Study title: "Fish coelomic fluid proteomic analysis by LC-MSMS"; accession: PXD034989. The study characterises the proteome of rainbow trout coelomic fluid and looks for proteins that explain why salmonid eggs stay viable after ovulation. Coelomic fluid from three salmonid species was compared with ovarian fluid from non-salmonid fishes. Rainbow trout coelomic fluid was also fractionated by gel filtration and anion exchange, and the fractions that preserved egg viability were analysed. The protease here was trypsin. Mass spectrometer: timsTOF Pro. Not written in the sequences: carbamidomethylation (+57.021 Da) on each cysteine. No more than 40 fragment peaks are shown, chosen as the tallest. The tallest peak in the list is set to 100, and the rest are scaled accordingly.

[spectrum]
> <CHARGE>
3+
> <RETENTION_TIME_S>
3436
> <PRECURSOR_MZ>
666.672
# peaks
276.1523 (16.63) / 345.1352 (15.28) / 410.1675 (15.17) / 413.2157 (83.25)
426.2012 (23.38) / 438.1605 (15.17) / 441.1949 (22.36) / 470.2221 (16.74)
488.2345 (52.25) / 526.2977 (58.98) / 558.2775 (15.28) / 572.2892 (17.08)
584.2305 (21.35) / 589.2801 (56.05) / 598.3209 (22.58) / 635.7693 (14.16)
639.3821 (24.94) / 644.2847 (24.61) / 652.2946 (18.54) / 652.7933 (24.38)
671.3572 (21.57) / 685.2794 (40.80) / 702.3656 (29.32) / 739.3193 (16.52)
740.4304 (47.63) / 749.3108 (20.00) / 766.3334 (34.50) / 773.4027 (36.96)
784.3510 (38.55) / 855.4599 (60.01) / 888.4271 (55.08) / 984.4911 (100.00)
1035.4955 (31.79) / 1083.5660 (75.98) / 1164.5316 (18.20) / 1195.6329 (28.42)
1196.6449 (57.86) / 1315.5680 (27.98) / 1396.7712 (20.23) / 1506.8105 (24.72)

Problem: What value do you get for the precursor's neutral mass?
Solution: That works out to 1996.994 Da: (m/z − 1.00728) × 3.

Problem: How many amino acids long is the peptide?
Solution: Length: 17 residues.

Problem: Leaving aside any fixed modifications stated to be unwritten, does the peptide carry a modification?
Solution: No reportable modification.

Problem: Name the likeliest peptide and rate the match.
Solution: EQTDQTVLVEDTIIHEK, firm, 99%

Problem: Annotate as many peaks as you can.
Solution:
y2+: 276.1523
y3+: 413.2157
y4+: 526.2977
y5+: 639.3821
y6+: 740.4304
y7+: 855.4599
y8+: 984.4911
y9+: 1083.5660
y10+: 1196.6449
y12+: 1396.7712
y13-H2O+: 1506.8105
b5-H2O+: 584.2305
b6-H2O+: 685.2794
b7-H2O+: 784.3510